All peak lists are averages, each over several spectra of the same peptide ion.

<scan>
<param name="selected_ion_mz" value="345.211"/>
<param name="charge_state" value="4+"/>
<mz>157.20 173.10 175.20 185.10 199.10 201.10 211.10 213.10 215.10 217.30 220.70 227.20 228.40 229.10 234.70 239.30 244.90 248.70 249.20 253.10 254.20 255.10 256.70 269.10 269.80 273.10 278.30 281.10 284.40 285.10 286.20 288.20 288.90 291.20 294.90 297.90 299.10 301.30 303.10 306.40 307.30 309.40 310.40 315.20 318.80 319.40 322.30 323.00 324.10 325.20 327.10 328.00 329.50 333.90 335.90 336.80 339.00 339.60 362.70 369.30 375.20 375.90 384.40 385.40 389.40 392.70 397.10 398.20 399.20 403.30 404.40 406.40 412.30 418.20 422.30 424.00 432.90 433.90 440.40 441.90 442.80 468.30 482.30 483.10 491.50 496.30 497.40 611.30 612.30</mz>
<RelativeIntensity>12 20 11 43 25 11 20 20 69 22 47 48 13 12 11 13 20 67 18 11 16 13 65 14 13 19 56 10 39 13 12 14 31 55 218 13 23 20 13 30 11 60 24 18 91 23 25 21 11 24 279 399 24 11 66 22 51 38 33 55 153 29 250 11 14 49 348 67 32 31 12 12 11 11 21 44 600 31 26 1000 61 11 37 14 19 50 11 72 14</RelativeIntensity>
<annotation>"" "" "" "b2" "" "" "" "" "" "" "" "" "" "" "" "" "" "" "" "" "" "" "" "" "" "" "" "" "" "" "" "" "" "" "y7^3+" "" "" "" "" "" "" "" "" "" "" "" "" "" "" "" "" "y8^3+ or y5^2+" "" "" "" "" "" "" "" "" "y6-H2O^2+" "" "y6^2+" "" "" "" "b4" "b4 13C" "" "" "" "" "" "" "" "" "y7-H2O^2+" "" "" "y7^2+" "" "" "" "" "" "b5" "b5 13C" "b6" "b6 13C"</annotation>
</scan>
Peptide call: LAVIVDIVDHKR
Posterior probability: 99%
PTMs: none; Formula: C62H108N18O17; Theoretical neutral mass: 1376.8140 Da; Cleavages seen: 4 of 11; Source protein: Large ribosomal subunit protein eL14 (rpl14, O94238); Protein's organism: Schizosaccharomyces pombe; Residues whose order the peaks leave open: L1-A2, V3-I4, I7-R12

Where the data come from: The analysed material came from Schizosaccharomyces pombe. The experiment used CID for fragmentation. Fragment tolerance: 0.5 m/z.